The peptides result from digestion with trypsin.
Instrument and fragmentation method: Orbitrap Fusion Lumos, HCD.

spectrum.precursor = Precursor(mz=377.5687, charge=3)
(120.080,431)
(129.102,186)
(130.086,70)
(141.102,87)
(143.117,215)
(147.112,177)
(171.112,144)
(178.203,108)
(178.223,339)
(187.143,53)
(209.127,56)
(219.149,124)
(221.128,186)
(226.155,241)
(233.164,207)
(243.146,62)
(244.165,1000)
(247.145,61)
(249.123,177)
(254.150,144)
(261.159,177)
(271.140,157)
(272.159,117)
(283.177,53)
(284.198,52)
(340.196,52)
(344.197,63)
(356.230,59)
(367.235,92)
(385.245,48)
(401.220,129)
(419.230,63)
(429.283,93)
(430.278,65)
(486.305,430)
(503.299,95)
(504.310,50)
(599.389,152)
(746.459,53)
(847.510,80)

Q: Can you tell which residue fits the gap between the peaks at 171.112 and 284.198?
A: The peaks are 113.086 apart, matching leucine or isoleucine (L/I) with residue mass 113.084.

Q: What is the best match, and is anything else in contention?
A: LGLTFLK(gg)PK, probability 0.99

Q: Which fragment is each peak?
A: 147.112 -> y1 | 244.165 -> y2 | 486.305 -> y3 | 599.389 -> y4 | 746.459 -> y5 | 847.510 -> y6 | 171.112 -> b2 | 284.198 -> b3 | 385.245 -> b4 | 129.102 -> y1-H2O | 130.086 -> y1-NH3 | 226.155 -> y2-H2O | 367.235 -> b4-H2O | 143.117 -> a2 | 221.128 -> internal TF-CO | 233.164 -> internal FL-CO | 249.123 -> internal TF | 254.150 -> internal GLT-H2O | 261.159 -> internal FL | 272.159 -> internal GLT | 340.196 -> internal K(gg)P | 356.230 -> internal LK(gg) | 419.230 -> internal GLTF | 503.299 -> internal FLK(gg) | 120.080 -> imm. F

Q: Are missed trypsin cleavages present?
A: None were missed.